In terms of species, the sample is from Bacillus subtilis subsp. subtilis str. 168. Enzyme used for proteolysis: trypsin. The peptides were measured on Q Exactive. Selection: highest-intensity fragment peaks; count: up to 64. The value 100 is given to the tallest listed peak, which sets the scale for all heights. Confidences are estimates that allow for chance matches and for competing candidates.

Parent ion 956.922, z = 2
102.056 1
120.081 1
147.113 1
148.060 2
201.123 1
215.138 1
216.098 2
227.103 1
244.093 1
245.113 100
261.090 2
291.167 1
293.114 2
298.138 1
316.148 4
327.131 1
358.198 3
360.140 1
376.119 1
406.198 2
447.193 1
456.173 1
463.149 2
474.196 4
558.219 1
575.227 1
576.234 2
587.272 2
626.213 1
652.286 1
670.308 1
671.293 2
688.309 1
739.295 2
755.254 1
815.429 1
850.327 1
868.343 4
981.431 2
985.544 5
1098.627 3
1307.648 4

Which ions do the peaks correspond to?
mz,ion
148.060,y1
245.113,y2
358.198,y3
201.123,b2
316.148,b3
447.193,b4
576.234,b5
739.295,b6
868.343,b7
981.431,b8
227.103,y2-H2O
298.138,b3-H2O
558.219,b5-H2O
850.327,b7-H2O
215.138,int. IT
216.098,int. TN
261.090,int. ME
293.114,int. EY
360.140,int. TEE
376.119,int. DME
406.198,int. YEI
463.149,int. SDME
102.056,imm E

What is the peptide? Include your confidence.
LSDMEYEITNTEELPE - 99%

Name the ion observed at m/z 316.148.
m/z 316.148 is due to b3, that is, the first 3 residues (LSD), charge 1+.

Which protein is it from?
SPbeta prophage-derived uncharacterized protein YopT (yopT, O34498), residues 57 to 72.

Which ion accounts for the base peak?
m/z 245.113 is y2: the last 2 residues (PE), charge 1+.